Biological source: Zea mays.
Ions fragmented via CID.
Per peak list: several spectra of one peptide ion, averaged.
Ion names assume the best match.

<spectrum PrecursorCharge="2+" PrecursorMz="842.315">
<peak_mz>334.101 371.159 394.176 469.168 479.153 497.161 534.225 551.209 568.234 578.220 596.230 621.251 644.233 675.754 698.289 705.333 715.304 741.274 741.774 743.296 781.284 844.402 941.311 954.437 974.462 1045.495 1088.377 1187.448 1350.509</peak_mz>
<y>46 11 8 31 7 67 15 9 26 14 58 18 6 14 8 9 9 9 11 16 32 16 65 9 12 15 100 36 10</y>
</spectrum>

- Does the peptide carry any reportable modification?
  Yes, it is modified: carbamidomethylation on C7 and carbamidomethylation on C8.

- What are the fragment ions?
  371.159 y3 | 534.225 y4 | 621.251 y5 | 781.284 y6 | 941.311 y7 | 1088.377 y8 | 1187.448 y9 | 1350.509 y10 | 675.754 y10++ | 741.274 y11++ | 334.101 b3 | 497.161 b4 | 596.230 b5 | 743.296 b6 | 479.153 b4-H2O | 578.220 b5-H2O | 469.168 a4 | 568.234 a5 | 715.304 a6 | 394.176 MYV internal | 741.774 y11++ isotope

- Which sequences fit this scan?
  SDMYVFC(+57.02)C(+57.02)SYTHN
Chance of being right: 99%

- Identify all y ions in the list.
  y3, y4, y5, y6, y7, y8, y9, y10 and y11.

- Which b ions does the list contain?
  b3, b4, b5 and b6.

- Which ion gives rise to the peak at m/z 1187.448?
  The peak at m/z 1187.448 is the ion y9, which here means the last 9 residues (VFCCSYTHN), charge 1+.